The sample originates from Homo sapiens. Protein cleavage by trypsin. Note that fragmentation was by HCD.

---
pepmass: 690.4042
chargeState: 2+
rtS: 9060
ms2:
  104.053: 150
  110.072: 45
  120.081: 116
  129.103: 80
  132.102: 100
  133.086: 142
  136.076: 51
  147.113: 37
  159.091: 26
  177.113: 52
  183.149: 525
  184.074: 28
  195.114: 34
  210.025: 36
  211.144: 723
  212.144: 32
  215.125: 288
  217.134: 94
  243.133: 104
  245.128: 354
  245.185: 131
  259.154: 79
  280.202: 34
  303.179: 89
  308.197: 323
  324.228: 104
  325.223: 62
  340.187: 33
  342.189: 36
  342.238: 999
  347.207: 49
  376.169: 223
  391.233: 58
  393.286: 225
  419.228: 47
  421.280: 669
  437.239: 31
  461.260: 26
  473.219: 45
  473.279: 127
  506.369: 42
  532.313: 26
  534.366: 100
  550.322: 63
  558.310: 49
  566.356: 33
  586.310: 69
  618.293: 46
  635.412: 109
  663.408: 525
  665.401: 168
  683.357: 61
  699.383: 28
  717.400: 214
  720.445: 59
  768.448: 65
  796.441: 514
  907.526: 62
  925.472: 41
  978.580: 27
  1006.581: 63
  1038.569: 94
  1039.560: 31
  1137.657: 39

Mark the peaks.
mz,ion
132.102,y1
245.185,y2
342.238,y3
473.279,y4
717.400,y6
243.133,b2
340.187,b3
437.239,b4
550.322,b5
663.408,b6
907.526,b8
1038.569,b9
324.228,y3-H2O
419.228,b4-H2O
532.313,b5-H2O
635.412,a6
308.197,internal PPL
376.169,internal PFM
421.280,internal PPLI
473.219,internal PFMP
665.401,internal PPLIPF
104.053,imm(M)
120.081,imm(F)

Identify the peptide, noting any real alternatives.
LEPPLIPFMPLL [confident, 99%]